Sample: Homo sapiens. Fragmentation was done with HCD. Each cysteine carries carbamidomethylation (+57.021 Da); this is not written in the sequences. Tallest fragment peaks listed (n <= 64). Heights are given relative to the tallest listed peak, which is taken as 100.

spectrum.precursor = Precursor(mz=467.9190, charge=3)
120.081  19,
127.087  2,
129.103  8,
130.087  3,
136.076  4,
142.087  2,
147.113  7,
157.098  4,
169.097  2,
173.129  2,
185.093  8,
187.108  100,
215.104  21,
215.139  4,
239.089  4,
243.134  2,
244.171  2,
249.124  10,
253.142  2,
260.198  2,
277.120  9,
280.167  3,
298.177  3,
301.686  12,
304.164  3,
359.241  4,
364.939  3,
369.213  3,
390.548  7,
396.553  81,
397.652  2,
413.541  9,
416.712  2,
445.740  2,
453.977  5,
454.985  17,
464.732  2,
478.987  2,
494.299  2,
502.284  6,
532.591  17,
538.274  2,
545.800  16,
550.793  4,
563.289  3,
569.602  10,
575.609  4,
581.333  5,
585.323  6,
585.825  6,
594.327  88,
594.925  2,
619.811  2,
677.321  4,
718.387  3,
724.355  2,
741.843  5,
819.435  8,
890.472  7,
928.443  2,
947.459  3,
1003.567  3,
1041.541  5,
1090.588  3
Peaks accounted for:
y1-H2O: 129.103
y1-NH3: 130.087
Y immonium: 136.076
y1: 147.113
int. PS-CO: 157.098
int. PS: 185.093
a2: 187.108
b2: 215.104
y2: 260.198
int. PSL-H2O: 280.167
int. PSL: 298.177
int. PSLA: 369.213
y11 3+: 396.553
y8 2+: 445.740
y4: 494.299
y9 2+: 502.284
y10 2+: 545.800
y5: 581.333
y11-H2O 2+: 585.323
y11-H2O 2+ M+1: 585.825
y11 2+: 594.327
y6: 718.387
y7: 819.435
y8: 890.472
y9: 1003.567
y10: 1090.588
Match: DVPSLATHSAYLK
Confidence: almost certain
Modifications: none | Monoisotopic mass: 1400.7300 Da | Precursor error: +3.7 ppm | Share of listed intensity explained: 68% | Source protein: Grainyhead-like protein 2 homolog (GRHL2, Q6ISB3) | Position in protein: 193-205 | Measured neutral mass: 1400.735 Da | Stretches of unproven order: D1-V2, A10-Y11